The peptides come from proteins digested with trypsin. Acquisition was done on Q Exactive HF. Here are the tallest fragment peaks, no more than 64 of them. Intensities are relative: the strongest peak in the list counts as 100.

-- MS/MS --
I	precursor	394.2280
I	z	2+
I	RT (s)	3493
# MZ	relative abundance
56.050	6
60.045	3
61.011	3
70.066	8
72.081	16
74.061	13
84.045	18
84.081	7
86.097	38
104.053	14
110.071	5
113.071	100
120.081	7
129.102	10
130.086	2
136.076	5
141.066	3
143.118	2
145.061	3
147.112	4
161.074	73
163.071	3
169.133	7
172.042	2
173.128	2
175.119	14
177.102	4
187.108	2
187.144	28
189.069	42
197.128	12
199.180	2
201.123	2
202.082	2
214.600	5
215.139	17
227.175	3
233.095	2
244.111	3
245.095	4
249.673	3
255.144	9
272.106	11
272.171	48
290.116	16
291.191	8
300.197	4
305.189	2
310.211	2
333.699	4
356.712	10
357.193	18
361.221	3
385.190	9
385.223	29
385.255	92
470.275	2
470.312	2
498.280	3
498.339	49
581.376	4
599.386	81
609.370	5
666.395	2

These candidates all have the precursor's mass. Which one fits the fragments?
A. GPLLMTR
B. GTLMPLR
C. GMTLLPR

Result: C, GMTLLPR. In terms of matched b and y ions, the counts are 1 for A, 2 for B and 9 for C.

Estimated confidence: confident
What each peak is:
* 70.066 = imm P
* 74.061 = imm T
* 86.097 = imm L/I
* 104.053 = imm M
* 161.074 = a(2)
* 175.119 = y(1)
* 187.144 = int. TL-CO
* 189.069 = b(2)
* 197.128 = int. TL-H2O
* 199.180 = int. LL-CO
* 215.139 = int. TL
* 227.175 = int. LL
* 233.095 = int. MT
* 249.673 = y(4)++
* 255.144 = y(2)-NH3
* 272.106 = b(3)-H2O
* 272.171 = y(2)
* 290.116 = b(3)
* 291.191 = y(5)-H2O++
* 300.197 = y(5)++
* 356.712 = y(6)-H2O++
* 385.190 = b(4)-H2O
* 385.223 = prec-H2O++
* 385.255 = y(3)
* 498.339 = y(4)
* 581.376 = y(5)-H2O
* 599.386 = y(5)